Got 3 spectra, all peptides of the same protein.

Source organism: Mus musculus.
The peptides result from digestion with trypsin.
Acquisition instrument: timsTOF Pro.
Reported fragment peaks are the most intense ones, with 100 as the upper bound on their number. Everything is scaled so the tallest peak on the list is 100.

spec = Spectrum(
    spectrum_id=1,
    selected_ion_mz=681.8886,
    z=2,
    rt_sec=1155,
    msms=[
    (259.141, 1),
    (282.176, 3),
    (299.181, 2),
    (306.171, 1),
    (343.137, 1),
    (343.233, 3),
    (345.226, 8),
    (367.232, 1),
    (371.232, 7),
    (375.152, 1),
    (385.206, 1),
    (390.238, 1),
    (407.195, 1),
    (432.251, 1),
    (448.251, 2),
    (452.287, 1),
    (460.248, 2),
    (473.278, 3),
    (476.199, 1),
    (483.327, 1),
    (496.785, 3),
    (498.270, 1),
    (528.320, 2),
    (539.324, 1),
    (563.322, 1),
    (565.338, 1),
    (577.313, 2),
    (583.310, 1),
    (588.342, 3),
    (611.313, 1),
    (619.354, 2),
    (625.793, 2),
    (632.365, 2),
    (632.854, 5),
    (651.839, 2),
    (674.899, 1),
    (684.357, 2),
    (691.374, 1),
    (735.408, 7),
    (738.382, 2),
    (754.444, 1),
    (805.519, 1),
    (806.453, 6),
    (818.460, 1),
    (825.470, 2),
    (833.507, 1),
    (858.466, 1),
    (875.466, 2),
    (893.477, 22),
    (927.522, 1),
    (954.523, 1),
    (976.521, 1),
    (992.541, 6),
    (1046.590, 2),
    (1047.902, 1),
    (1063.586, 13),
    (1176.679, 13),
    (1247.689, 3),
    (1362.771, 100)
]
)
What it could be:
  VSLAVSAFKDGLR (confidence 99%)
Matched peaks: y(3) +GLR at 345.226, y(4) +D at 460.248, y(5) +K at 588.342, y(6) +F at 735.408, y(7) +A at 806.453, y(8) +S at 893.477, y(9) +V at 992.541, y(9)^2+ at 496.785, y(10) +A at 1063.586, y(11) +L at 1176.679, y(12)^2+ +S at 632.365, b(4) at 371.232, y(8)-18 at 875.466, b(3)-18 at 282.176, b(5)-18 at 452.287, b(6)-18 at 539.324, a(4) at 343.233, precursor at 1362.771

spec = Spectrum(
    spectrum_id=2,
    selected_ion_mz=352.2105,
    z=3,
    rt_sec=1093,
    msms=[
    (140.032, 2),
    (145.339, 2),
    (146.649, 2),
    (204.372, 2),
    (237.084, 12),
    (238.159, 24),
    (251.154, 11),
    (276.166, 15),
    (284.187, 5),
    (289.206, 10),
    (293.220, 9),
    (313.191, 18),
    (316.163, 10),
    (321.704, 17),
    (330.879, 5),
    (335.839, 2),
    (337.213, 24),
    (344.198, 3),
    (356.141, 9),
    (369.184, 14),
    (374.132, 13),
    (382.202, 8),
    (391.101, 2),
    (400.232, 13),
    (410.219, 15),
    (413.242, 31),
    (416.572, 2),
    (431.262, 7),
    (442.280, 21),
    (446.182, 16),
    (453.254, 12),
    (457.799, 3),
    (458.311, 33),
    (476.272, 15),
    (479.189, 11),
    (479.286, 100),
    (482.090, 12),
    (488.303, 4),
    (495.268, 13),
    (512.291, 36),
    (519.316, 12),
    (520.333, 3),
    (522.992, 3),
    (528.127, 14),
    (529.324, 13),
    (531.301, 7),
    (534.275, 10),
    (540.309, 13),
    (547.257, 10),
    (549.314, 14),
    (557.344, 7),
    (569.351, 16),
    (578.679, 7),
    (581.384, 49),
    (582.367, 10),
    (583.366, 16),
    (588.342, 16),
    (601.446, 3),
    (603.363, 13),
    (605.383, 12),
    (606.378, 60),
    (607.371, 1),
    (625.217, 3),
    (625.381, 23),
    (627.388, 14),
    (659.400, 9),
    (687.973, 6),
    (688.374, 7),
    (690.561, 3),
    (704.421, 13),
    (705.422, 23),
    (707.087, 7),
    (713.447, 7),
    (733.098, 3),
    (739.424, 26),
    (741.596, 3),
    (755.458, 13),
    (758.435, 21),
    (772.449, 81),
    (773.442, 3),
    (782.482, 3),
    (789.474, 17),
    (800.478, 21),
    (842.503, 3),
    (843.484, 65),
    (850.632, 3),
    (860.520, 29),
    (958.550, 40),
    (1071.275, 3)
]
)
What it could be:
  PPAFIRPTR (confidence 98%)
Matched peaks: y(2) +TR at 276.166, y(4) +RP at 529.324, y(5)^2+ +I at 321.704, y(6) +F at 789.474, y(7) +A at 860.520, y(8)^2+ +P at 479.286, y(4)-17 at 512.291, y(5)-17 at 625.381, y(5)-17^2+ at 313.191, y(6)-17 at 772.449, y(7)-18 at 842.503, y(7)-17 at 843.484, a(3) at 238.159

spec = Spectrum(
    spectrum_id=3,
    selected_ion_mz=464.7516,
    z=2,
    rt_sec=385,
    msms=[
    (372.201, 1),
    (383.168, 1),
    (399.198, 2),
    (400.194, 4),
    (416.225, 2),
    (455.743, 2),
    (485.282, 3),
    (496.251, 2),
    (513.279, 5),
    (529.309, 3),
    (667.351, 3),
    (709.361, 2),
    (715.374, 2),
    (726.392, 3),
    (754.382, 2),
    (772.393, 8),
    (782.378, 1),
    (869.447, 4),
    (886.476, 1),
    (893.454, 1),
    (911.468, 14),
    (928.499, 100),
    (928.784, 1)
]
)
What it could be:
  RGGELPGSR (confidence 99%)
Matched peaks: y(4) at 416.225, y(5) +L at 529.309, y(7) +GE at 715.374, y(8) +G at 772.393, b(4) at 400.194, b(5) +L at 513.279, b(7) +PG at 667.351, b(8) +S at 754.382, y(4)-17 at 399.198, b(4)-17 at 383.168, b(5)-17 at 496.251, a(4) at 372.201, a(5) at 485.282, a(8) at 726.392, precursor-18^2+ at 455.743, precursor at 928.499

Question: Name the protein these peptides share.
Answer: PHD finger protein 24 (Phf24, Q80TL4).

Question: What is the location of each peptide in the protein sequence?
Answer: VSLAVSAFKDGLR (17-29), RGGELPGSR (36-44), PPAFIRPTR (101-109).

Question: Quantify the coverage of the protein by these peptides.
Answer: covered=31; length=400 residues; coverage=8%